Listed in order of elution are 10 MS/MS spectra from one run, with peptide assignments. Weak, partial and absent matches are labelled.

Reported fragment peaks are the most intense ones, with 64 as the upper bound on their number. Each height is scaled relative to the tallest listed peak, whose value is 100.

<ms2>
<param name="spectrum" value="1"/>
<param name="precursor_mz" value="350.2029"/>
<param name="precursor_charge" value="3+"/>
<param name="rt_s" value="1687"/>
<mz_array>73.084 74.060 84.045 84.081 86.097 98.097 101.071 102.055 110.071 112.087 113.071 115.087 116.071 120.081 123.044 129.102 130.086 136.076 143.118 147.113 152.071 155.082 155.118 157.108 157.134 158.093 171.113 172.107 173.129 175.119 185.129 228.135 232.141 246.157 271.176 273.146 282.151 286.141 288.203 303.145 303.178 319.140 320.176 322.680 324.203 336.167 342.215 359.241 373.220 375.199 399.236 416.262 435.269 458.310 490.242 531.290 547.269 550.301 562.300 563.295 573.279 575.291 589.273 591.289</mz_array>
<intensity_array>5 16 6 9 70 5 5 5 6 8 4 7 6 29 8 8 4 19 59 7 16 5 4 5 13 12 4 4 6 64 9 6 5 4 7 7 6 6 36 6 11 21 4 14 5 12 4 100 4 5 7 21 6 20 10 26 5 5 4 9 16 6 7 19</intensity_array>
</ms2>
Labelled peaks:
| m/z | ion |
|---|---|
| 175.119 | y1 |
| 288.203 | y2 |
| 359.241 | y3 |
| 458.310 | y4 |
| 320.176 | b2 |
| 490.242 | b4 |
| 591.289 | b5 |
| 157.108 | y1-H2O |
| 158.093 | y1-NH3 |
| 271.176 | y2-NH3 |
| 342.215 | y3-NH3 |
| 303.145 | b2-NH3 |
| 573.279 | b5-H2O |
| 563.295 | a5 |
| 143.118 | internal-VA-CO |
| 157.134 | internal-AL-CO |
| 171.113 | internal-VA |
| 185.129 | internal-AL |
| 74.060 | Imm-T |
| 86.097 | Imm-L/I |
| 112.087 | Imm-R-NH3 |
| 136.076 | Imm-Y |
Possible identities:
#1 YRP[Oxidation]GTVALR | 0.50
#2 something unlisted | 0.50

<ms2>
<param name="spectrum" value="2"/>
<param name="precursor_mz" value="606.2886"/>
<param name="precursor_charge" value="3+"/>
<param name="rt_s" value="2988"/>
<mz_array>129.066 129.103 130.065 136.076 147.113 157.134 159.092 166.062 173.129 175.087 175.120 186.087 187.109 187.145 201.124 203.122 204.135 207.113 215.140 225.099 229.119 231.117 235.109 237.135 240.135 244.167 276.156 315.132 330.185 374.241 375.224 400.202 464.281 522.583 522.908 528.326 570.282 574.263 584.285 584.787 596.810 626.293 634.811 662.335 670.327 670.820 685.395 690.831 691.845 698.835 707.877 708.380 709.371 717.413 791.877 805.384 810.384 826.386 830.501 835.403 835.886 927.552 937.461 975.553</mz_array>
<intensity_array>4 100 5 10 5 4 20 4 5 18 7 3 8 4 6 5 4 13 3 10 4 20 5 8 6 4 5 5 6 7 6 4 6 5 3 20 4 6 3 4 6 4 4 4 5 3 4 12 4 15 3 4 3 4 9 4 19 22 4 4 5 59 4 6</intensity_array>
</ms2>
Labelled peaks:
| m/z | ion |
|---|---|
| 175.120 | y1 |
| 826.386 | y8 |
| 570.282 | y11^2 |
| 634.811 | y12^2 |
| 670.327 | y13^2 |
| 698.835 | y14^2 |
| 791.877 | y15^2 |
| 835.403 | y16^2 |
| 235.109 | b2 |
| 937.461 | y9-NH3 |
| 626.293 | y12-NH3^2 |
| 207.113 | a2 |
| 315.132 | internal-EGQ |
| 136.076 | Imm-Y |
| 159.092 | Imm-W |
Possible identities:
#1 FSWGAEGQKP[Oxidation]GFGYGGR | 0.65
#2 something unlisted | 0.35

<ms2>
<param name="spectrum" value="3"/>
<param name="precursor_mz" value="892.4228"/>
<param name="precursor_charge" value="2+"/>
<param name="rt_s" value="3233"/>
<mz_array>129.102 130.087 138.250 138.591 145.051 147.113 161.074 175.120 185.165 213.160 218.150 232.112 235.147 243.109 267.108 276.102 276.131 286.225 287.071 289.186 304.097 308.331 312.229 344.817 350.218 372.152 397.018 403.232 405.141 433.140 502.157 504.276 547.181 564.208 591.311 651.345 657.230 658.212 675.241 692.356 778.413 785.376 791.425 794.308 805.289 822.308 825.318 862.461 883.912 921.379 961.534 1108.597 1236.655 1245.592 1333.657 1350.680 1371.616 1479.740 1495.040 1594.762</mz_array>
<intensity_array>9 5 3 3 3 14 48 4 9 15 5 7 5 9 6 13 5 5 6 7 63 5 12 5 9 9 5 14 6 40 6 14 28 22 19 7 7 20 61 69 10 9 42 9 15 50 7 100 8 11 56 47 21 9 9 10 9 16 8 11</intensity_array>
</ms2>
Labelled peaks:
| m/z | ion |
|---|---|
| 147.113 | y1 |
| 218.150 | y2 |
| 289.186 | y3 |
| 403.232 | y4 |
| 504.276 | y5 |
| 591.311 | y6 |
| 692.356 | y7 |
| 791.425 | y8 |
| 862.461 | y9 |
| 961.534 | y10 |
| 1108.597 | y11 |
| 304.097 | b2 |
| 433.140 | b3 |
| 547.181 | b4 |
| 129.102 | y1-H2O |
| 130.087 | y1-NH3 |
| 658.212 | b5-H2O |
| 805.289 | b6-H2O |
| 161.074 | a1 |
| 276.102 | a2 |
| 405.141 | a3 |
Possible identities:
#1 [Carbamidomethyl]-MDENEFVAVTSTNAAK | 0.70
#2 something unlisted | 0.30

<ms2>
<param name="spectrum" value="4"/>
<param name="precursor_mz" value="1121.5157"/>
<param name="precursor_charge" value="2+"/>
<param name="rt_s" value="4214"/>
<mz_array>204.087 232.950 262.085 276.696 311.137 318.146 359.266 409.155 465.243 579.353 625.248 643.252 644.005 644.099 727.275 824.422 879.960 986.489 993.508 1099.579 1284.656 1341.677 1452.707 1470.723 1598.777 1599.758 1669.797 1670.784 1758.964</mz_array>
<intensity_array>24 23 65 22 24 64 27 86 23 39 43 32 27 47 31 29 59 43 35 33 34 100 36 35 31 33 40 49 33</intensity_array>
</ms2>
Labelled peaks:
| m/z | ion |
|---|---|
| 359.266 | y3 |
| 579.353 | y5 |
| 986.489 | y8 |
| 1099.579 | y9 |
| 1284.656 | y11 |
| 1341.677 | y12 |
| 1598.777 | y14 |
| 1669.797 | y15 |
| 262.085 | b2 |
| 409.155 | b3 |
| 643.252 | b5 |
| 1452.707 | y13-NH3 |
| 625.248 | b5-H2O |
Possible identities:
#1 TC[Carbamidomethyl]FYAEQGGQIYDEGYLVK at M+1 | 0.75
#2 TC[Carbamidomethyl]FYAEQ[Deamidated]GGQIYDEGYLVK | 0.15

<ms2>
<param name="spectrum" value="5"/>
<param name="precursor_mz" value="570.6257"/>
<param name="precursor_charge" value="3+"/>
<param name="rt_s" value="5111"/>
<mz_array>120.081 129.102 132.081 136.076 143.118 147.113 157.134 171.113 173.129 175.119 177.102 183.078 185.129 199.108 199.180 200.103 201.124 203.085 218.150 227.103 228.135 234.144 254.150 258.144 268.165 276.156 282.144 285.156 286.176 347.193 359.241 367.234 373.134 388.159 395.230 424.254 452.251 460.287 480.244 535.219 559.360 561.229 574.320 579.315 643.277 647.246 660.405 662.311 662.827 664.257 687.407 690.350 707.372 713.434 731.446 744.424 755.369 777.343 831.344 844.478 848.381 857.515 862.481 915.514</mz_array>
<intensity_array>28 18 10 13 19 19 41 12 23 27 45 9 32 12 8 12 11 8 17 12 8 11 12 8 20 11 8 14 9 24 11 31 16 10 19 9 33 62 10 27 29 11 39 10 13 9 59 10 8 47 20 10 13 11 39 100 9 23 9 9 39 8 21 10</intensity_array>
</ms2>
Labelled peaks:
| m/z | ion |
|---|---|
| 175.119 | y1 |
| 359.241 | y3 |
| 460.287 | y4 |
| 559.360 | y5 |
| 660.405 | y6 |
| 731.446 | y7 |
| 862.481 | y8 |
| 535.219 | b4 |
| 664.257 | b5 |
| 777.343 | b6 |
| 848.381 | b7 |
| 713.434 | y7-H2O |
| 844.478 | y8-H2O |
| 915.514 | y9-H2O |
| 579.315 | y11-H2O^2 |
| 388.159 | b3-H2O |
| 831.344 | b7-NH3 |
| 177.102 | a1 |
| 157.134 | internal-IA-CO |
| 173.129 | internal-TV-CO |
| 185.129 | internal-IA |
| 201.124 | internal-TV |
| 203.085 | internal-AM |
| 268.165 | internal-TAL-H2O |
| 286.176 | internal-TAL |
| 373.134 | internal-NEE |
| 120.081 | Imm-F |
Possible identities:
#1 [Carbamidomethyl]-FSNEEIAMATVTALR | 0.75
#2 something unlisted | 0.25

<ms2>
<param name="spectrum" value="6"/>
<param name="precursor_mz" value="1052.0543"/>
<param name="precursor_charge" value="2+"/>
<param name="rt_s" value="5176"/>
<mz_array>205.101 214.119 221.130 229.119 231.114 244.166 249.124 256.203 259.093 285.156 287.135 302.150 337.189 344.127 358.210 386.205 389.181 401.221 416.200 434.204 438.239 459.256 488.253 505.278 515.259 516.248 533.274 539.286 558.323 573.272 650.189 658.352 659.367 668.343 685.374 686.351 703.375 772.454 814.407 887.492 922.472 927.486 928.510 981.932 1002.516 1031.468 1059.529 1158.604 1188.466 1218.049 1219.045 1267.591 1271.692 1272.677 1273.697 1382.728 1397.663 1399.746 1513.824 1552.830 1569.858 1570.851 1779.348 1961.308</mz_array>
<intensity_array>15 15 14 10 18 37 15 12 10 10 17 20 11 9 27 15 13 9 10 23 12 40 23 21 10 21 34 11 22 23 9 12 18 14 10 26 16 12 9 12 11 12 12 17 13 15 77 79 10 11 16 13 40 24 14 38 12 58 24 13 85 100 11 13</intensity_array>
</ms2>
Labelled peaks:
| m/z | ion |
|---|---|
| 244.166 | y2 |
| 358.210 | y3 |
| 459.256 | y4 |
| 558.323 | y5 |
| 659.367 | y6 |
| 772.454 | y7 |
| 887.492 | y8 |
| 1002.516 | y9 |
| 1059.529 | y10 |
| 1158.604 | y11 |
| 1271.692 | y12 |
| 1399.746 | y13 |
| 1569.858 | y15 |
| 927.486 | y18^2 |
| 249.124 | b2 |
| 434.204 | b4 |
| 533.274 | b5 |
| 703.375 | b7 |
| 1382.728 | y13-NH3 |
| 1552.830 | y15-NH3 |
| 231.114 | b2-H2O |
| 302.150 | b3-H2O |
| 416.200 | b4-H2O |
| 515.259 | b5-H2O |
| 516.248 | b5-NH3 |
| 573.272 | b6-NH3 |
| 685.374 | b7-H2O |
| 686.351 | b7-NH3 |
| 814.407 | b8-NH3 |
| 221.130 | a2 |
| 505.278 | a5 |
| 214.119 | internal-NV |
| 229.119 | internal-DL |
| 285.156 | internal-ANV |
| 287.135 | internal-TAN |
| 386.205 | internal-TANV |
| 1570.851 | y15 isotope |
Possible identities:
#1 FTANVGIQIVGDDLTVTNPK at M+1 | 0.90

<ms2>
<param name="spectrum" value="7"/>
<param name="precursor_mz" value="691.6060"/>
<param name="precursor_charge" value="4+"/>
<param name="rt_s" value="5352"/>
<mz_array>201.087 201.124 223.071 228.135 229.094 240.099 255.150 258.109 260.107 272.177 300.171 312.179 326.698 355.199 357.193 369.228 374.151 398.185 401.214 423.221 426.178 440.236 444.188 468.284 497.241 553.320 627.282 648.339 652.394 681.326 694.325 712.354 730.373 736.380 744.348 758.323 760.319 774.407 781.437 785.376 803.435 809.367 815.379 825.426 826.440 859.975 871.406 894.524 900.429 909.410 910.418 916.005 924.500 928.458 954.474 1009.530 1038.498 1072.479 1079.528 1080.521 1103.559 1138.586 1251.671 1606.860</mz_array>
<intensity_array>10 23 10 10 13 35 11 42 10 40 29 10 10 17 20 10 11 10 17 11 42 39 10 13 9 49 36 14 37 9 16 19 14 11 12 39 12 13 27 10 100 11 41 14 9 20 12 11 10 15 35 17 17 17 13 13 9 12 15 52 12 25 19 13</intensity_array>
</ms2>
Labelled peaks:
| m/z | ion |
|---|---|
| 312.179 | y2 |
| 440.236 | y3 |
| 553.320 | y4 |
| 652.394 | y5 |
| 326.698 | y5^2 |
| 781.437 | y6 |
| 894.524 | y7 |
| 1138.586 | y9 |
| 1251.671 | y10 |
| 803.435 | y13^2 |
| 859.975 | y14^2 |
| 1103.559 | y18^2 |
| 258.109 | b2 |
| 444.188 | b3 |
| 240.099 | b2-H2O |
| 426.178 | b3-H2O |
| 355.199 | internal-PEK |
| 374.151 | internal-NMQ |
| 468.284 | internal-IPEK |
| 712.354 | internal-PEKLED |
Possible identities:
#1 EQWLNNMQIPEKLEDLEVIQHR at M+1 | 0.50
#2 EQWLNNMQ[Deamidated]IPEKLEDLEVIQHR | 0.25
#3 EQWLN[Deamidated]NMQIPEKLEDLEVIQHR | 0.05
#4 something unlisted | 0.20

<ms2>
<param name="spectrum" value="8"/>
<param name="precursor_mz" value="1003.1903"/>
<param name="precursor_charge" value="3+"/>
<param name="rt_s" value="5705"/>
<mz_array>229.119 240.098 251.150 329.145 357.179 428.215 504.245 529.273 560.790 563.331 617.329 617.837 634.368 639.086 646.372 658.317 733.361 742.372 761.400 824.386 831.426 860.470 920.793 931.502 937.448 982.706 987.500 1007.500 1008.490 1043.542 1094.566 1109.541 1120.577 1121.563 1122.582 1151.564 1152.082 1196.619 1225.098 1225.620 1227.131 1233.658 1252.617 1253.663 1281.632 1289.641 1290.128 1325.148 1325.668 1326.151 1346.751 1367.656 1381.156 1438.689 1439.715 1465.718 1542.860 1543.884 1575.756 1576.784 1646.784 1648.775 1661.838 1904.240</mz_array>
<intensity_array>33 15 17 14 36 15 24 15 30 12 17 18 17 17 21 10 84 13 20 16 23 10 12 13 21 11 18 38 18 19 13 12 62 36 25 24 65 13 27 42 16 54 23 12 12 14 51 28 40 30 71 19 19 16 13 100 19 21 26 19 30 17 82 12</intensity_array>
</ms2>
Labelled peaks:
| m/z | ion |
|---|---|
| 937.448 | y10 |
| 1465.718 | y15 |
| 733.361 | y15^2 |
| 1661.838 | y17 |
| 831.426 | y17^2 |
| 251.150 | b2 |
| 563.331 | b5 |
| 634.368 | b6 |
| 1007.500 | b10 |
| 504.245 | b10^2 |
| 1120.577 | b11 |
| 560.790 | b11^2 |
| 1233.658 | b12 |
| 617.329 | b12^2 |
| 1346.751 | b13 |
| 1542.860 | b15 |
| 529.273 | internal-PAFNV |
Possible identities:
#1 HIAQLAGNSDLILPVPAFNVIN[Ammonia-loss]GGSHAGNK | 0.15
#2 HIAQLAGNSDLILPVPAFNVINGGSHAGN[Ammonia-loss]K | 0.15
#3 something unlisted | 0.70

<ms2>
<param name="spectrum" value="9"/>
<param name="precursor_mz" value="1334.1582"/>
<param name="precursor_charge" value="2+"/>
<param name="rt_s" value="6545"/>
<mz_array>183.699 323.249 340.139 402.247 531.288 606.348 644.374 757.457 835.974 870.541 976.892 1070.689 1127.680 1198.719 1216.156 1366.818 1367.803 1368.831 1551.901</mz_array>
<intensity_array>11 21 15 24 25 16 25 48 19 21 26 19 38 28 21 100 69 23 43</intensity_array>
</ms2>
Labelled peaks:
| m/z | ion |
|---|---|
| 402.247 | y3 |
| 531.288 | y4 |
| 644.374 | y5 |
| 757.457 | y6 |
| 870.541 | y7 |
| 1127.680 | y10 |
| 1198.719 | y11 |
| 1366.818 | y13 |
| 1551.901 | y15 |
Possible identities:
#1 C[Carbamidomethyl]VGPEVENAC[Carbamidomethyl]ANPAAGTVILLENLR | 0.90

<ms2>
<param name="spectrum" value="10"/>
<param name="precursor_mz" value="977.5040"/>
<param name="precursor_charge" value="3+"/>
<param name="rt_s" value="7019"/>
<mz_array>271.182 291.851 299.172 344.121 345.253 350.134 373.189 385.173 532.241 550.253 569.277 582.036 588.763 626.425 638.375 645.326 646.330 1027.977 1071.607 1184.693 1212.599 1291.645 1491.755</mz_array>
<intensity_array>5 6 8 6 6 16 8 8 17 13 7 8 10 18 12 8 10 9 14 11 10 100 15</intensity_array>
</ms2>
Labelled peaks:
| m/z | ion |
|---|---|
| 1291.645 | y11 |
| 646.330 | y11^2 |
| 1491.755 | b13-NH3 |
Possible identities:
#1 LC[Carbamidomethyl]ERETPPDALILESPFTNIREEAK at M+2 | 0.60
#2 something unlisted | 0.40

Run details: In terms of species, the sample is from Mus musculus. The sample: material: brain tryptic digest; dose: 100 ng peptide injected. Proteins were digested with trypsin. Spectra from Q Exactive, fragmentation method HCD.